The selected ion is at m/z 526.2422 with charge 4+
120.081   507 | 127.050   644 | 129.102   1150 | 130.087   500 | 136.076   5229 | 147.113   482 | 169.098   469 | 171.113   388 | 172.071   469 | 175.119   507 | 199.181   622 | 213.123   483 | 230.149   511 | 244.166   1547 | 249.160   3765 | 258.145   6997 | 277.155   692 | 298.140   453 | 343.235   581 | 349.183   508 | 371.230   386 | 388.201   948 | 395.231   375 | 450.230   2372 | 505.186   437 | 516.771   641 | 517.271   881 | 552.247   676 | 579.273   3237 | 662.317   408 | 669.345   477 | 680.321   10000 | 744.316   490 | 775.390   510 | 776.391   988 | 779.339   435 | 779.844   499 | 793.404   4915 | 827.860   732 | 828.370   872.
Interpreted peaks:
y1+ +K: 147.113
y3+ +TF: 395.231
y5+ +HH: 669.345
y13++: 779.339
y14++ +P: 827.860
y14+++: 552.247
b2+ +YL: 277.155
y1-H2O+: 129.102
y1-NH3+: 130.087
a2+: 249.160
int(PAE): 298.140
imm F: 120.081
imm Y: 136.076
y13++ M+1: 779.844
Best hit: YLGNPAEFHDSSDHHTFK
Confidence: 0.85
Runners-up: none found
Chemical formula: C94H128N26O30
Calculated monoisotopic mass: 2100.9290 Da
Precursor error: +5.1 ppm
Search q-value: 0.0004
Protein match: Reticulocalbin-1 (RCN1, Q15293)
Location: 148-165
Precursor neutral mass: 2100.940 Da

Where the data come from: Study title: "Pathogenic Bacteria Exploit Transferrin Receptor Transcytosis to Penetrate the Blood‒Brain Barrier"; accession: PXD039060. Derived from Homo sapiens. The sample: strain: HBMEC (human brain microvascular endothelial cells). Protease used: trypsin. Acquired on Q Exactive HF with HCD.